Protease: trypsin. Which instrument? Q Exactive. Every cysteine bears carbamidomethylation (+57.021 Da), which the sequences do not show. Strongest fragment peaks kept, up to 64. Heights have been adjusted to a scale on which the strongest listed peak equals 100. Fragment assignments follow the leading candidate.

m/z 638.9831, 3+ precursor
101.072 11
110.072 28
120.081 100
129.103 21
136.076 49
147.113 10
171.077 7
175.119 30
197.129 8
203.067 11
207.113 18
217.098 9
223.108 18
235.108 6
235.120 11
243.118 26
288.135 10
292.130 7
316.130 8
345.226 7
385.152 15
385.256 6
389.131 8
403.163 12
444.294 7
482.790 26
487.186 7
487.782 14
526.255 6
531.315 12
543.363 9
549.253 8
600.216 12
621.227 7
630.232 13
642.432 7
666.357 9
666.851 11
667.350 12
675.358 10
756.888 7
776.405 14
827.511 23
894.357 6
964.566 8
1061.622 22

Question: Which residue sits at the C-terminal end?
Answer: R (arginine).

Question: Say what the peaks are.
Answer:
imm(Q) 101.072
imm(H) 110.072
imm(F) 120.081
imm(Y) 136.076
y1 175.119
internal FS-CO 207.113
internal FS-H2O 217.098
internal FS 235.108
internal PH 235.120
a3 288.135
internal YQ 292.130
b3 316.130
y3 345.226
b4-H2O 385.152
b4 403.163
y4 444.294
y9^2+ 482.790
y10^2+ 531.315
y5 543.363
y6 642.432
y12-NH3^2+ 666.851
y12-NH3^2+ 13C 667.350
y12^2+ 675.358
y13^2+ 756.888
y8 827.511
y9 964.566
y10 1061.622

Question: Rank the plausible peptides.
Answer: [-17.0265]-QGFSYQCPHGQVVVAVR
Reliability: confident

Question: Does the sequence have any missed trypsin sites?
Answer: None present.

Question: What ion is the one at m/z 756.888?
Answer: The ion y13^2+ gives the peak at m/z 756.888; it corresponds to the last 13 residues (YQCPHGQVVVAVR), charge 2+.

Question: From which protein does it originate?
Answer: Dermatopontin (DPT, A0A9L0S6U9), residues 53 to 69.

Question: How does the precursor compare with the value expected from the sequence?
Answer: The m/z should be 638.9808 in theory, so the error is +3.6 ppm.